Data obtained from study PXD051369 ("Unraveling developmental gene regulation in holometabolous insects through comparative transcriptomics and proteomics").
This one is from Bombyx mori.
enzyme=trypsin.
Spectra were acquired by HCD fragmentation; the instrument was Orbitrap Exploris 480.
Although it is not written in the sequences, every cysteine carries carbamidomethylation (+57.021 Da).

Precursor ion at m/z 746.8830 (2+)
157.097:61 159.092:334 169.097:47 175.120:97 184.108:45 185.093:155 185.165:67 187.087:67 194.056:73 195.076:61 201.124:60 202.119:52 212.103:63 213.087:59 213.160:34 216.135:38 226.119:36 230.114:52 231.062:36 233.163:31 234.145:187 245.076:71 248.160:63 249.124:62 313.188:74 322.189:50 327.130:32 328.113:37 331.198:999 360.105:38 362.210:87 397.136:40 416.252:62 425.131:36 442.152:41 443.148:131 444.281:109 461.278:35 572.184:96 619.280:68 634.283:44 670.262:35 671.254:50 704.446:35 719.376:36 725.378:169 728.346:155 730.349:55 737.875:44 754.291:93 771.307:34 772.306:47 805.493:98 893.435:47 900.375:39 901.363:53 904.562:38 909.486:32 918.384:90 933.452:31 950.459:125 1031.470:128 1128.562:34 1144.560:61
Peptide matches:
  QTDDEVTFLIPSK [99%]
Modified residues: none
Calculated mass: 1491.7457 Da
Precursor error: +3.9 ppm
Matched intensity: 60%
Backbone bonds with an ion: 7 of 12
Precursor neutral mass: 1491.751 Da
Peak labels:
157.097 61 int PS-28
159.092 334 ?
169.097 47 ?
175.120 97 ?
184.108 45 ?
185.093 155 int PS
185.165 67 ?
187.087 67 ?
194.056 73 ?
195.076 61 ?
201.124 60 int VT
202.119 52 a2
212.103 63 b2-18
213.087 59 b2-17
213.160 34 ?
216.135 38 y2-18
226.119 36 ?
230.114 52 b2
231.062 36 int DD
233.163 31 ?
234.145 187 y2
245.076 71 int DE
248.160 63 ?
249.124 62 int TF
313.188 74 y3-18
322.189 50 ?
327.130 32 b3-18
328.113 37 b3-17
331.198 999 y3
360.105 38 int DDE
362.210 87 int TFL
397.136 40 ?
416.252 62 ?
425.131 36 ?
442.152 41 b4-18
443.148 131 b4-17
444.281 109 y4
461.278 35 int VTFL
572.184 96 b5-17
619.280 68 ?
634.283 44 ?
670.262 35 b6-18
671.254 50 b6-17
704.446 35 y6
719.376 36 ?
725.378 169 ?
728.346 155 ?
730.349 55 ?
737.875 44 precursor-18^2
754.291 93 ?
771.307 34 b7-18
772.306 47 b7-17
805.493 98 y7
893.435 47 ?
900.375 39 ?
901.363 53 ?
904.562 38 y8
909.486 32 ?
918.384 90 b8-18
933.452 31 ?
950.459 125 ?
1031.470 128 b9-18
1128.562 34 ?
1144.560 61 b10-18